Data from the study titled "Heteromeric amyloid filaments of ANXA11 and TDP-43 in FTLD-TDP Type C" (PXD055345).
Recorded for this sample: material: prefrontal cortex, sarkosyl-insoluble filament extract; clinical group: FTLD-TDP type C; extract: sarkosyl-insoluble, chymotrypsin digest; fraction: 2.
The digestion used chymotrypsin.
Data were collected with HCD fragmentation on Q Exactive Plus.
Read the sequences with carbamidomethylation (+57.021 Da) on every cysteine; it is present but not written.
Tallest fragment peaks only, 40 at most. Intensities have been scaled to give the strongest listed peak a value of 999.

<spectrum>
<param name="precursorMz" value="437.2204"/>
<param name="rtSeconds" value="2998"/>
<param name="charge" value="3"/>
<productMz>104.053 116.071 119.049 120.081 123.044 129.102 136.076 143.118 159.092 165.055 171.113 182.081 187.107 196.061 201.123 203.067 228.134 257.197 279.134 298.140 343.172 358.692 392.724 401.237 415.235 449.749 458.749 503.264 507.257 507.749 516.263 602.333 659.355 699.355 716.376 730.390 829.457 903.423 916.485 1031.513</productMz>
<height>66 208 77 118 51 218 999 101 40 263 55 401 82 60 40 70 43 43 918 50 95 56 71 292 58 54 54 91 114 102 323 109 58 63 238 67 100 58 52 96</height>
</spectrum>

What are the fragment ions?
- 136.076: imm(Y)
- 279.134: y2
- 182.081: y1
- 516.263: b10^2
- 716.376: b7
- 129.102: b2^2
- 507.257: b10-H2O^2
- 602.333: b5
- 507.749: b10-NH3^2
- 143.118: GL-CO internal
- 829.457: b8
- 1031.513: b10
- 503.264: b4
- 203.067: SD internal
- 104.053: imm(M)
- 699.355: b7-NH3
- 415.235: b8^2
- 659.355: b6
- 358.692: b7^2
- 171.113: GL internal
- 449.749: b9-H2O^2
- 458.749: b9^2
- 916.485: b9
- 228.134: GGL internal
- 257.197: b2
- 201.123: LS internal

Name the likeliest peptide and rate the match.
KKMDVGGLSDPY - 0.99

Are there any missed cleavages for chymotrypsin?
Missed sites: 1, after L8.